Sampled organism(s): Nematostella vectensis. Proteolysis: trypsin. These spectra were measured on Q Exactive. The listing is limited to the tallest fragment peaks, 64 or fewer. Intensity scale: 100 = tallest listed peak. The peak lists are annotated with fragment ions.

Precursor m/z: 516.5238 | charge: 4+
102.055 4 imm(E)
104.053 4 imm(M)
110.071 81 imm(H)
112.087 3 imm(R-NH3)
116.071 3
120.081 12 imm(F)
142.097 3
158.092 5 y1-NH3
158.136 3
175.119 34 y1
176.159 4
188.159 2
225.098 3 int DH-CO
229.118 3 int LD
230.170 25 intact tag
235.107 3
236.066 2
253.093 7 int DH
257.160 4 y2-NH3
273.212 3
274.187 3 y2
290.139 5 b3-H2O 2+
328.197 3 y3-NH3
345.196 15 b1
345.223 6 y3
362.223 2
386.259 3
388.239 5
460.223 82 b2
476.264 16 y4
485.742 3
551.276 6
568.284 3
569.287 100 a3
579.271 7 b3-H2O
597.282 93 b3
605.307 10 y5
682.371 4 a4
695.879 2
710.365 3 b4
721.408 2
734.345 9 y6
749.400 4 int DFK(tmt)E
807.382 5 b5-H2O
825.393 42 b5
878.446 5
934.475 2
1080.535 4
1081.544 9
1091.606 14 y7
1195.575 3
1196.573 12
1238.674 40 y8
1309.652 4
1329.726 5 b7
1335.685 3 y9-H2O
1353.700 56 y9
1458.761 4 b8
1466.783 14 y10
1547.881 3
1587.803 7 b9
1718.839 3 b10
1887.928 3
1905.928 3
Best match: (tmt)-DDHLDFK(tmt)EEMAVR (prob. 99%)
Formula: C84[13C]8H145N21[15N]2O28S
Calculated mass: 2062.0559 Da
Intensity explained: 88%
Measured neutral mass: 2062.066 Da
Stretches of unproven order: none